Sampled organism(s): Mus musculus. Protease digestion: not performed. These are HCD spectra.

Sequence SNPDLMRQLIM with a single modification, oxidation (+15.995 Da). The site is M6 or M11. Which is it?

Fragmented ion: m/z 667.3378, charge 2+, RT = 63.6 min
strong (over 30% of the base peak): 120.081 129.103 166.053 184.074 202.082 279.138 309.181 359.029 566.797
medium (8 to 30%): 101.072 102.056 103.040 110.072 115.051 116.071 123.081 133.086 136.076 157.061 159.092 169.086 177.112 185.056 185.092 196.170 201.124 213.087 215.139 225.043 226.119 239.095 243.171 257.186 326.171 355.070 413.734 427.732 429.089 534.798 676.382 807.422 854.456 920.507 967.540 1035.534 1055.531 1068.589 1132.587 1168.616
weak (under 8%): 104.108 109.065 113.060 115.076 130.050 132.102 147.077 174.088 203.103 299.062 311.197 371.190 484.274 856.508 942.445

The site that agrees with y_1 at 166.053, y_2 at 279.138 and b_10 at 1168.616 is M11 and not M6. The site is M11, that is, SNPDLMRQLIM(+15.99).

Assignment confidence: 0.99
Annotation: [(101.07, "imm Q"), (102.06, "y_1-CH4SO"), (166.05, "y_1"), (174.09, "a_2"), (184.07, "b_2-H2O"), (185.06, "b_2-NH3"), (202.08, "b_2"), (215.14, "y_2-CH4SO"), (279.14, "y_2"), (326.17, "int(PDL)"), (534.80, "y_9-CH4SO^2+"), (566.80, "y_9^2+"), (676.38, "y_5"), (807.42, "y_6"), (856.51, "y_7-CH4SO"), (920.51, "y_7"), (942.45, "b_8"), (1035.53, "y_8"), (1055.53, "b_9"), (1068.59, "y_9-CH4SO"), (1132.59, "y_9"), (1168.62, "b_10")]